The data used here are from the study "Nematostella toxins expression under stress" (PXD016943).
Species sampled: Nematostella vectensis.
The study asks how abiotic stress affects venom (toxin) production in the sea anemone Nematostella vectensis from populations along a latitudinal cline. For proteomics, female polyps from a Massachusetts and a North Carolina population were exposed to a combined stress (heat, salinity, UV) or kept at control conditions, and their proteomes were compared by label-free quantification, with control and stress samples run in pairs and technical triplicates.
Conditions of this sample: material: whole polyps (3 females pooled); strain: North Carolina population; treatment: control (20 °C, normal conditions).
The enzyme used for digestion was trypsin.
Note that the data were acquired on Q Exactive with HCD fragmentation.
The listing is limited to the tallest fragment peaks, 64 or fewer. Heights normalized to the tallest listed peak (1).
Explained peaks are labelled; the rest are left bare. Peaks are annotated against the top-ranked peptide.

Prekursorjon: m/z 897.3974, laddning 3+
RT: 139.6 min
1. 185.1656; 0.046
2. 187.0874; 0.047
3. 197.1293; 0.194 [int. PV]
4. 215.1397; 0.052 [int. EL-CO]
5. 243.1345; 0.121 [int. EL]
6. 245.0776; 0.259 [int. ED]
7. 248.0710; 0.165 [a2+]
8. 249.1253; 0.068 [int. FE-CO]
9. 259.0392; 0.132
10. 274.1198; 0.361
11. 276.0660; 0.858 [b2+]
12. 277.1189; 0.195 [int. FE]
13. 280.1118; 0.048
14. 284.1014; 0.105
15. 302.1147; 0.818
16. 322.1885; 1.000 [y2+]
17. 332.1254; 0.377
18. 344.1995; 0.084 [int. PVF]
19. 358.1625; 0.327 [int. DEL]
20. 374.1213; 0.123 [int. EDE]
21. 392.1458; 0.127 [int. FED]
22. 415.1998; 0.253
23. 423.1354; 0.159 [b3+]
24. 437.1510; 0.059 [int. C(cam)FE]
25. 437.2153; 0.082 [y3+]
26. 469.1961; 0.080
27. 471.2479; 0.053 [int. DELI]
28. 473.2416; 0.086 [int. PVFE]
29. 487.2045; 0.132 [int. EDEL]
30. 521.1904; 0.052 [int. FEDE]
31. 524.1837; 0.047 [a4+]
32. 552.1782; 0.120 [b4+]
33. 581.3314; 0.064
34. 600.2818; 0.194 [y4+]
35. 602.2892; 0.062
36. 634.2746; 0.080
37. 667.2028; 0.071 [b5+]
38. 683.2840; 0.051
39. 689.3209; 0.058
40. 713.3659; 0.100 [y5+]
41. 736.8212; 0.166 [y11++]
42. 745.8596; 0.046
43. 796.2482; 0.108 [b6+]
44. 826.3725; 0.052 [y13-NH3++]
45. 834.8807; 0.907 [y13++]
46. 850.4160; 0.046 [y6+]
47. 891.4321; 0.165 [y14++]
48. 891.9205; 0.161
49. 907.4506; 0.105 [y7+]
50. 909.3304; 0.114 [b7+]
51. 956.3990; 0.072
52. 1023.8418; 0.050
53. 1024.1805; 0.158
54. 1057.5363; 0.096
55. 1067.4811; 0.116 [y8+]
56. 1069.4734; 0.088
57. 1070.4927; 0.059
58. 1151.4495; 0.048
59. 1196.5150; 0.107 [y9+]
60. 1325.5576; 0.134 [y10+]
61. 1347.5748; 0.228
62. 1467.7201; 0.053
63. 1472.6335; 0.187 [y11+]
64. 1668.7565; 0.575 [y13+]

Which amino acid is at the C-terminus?
Arginine (R).

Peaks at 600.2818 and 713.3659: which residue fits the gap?
Spacing 113.0841 -> leucine or isoleucine (L/I), residue mass 113.0841.

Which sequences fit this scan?
* DC(cam)FEDELIPVFEEC(cam)GHIYDFR: 0.99

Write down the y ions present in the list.
y2, y3, y4, y5, y6, y7, y8, y9, y10, y11, y13 and y14.

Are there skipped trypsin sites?
No missed sites.

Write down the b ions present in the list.
b2, b3, b4, b5, b6 and b7.